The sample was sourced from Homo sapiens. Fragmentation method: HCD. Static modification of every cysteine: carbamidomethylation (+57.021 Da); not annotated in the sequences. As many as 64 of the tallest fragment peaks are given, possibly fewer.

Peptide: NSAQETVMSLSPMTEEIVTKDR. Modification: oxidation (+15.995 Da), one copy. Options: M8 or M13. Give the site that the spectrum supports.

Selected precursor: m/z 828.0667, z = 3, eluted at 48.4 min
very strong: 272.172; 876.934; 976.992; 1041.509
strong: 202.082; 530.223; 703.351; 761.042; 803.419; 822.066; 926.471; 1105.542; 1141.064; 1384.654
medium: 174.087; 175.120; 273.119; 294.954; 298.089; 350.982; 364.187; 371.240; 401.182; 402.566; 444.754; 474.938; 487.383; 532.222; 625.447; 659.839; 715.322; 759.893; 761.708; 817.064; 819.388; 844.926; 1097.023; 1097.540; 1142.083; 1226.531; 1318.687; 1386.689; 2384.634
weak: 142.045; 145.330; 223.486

The answer is M8, corresponding to NSAQETVM(ox)SLSPMTEEIVTKDR. On the basis of y11(2+) at 659.839, y12(2+) at 703.351 and y14(2+) at 803.419, the site that fits is M8, not M13.

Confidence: very strong
Assignments:
174.087 → a2
175.120 → y1
202.082 → b2
273.119 → b3
401.182 → b4
530.223 → b5
659.839 → y11(2+)
703.351 → y12(2+)
759.893 → y13(2+)
761.042 → y20(3+)
803.419 → y14(2+)
822.066 → p-H2O(3+)
876.934 → y15(2+)
926.471 → y16(2+)
976.992 → y17(2+)
1041.509 → y18(2+)
1097.023 → b20(2+)
1105.542 → y19(2+)
1141.064 → y20(2+)
1318.687 → y11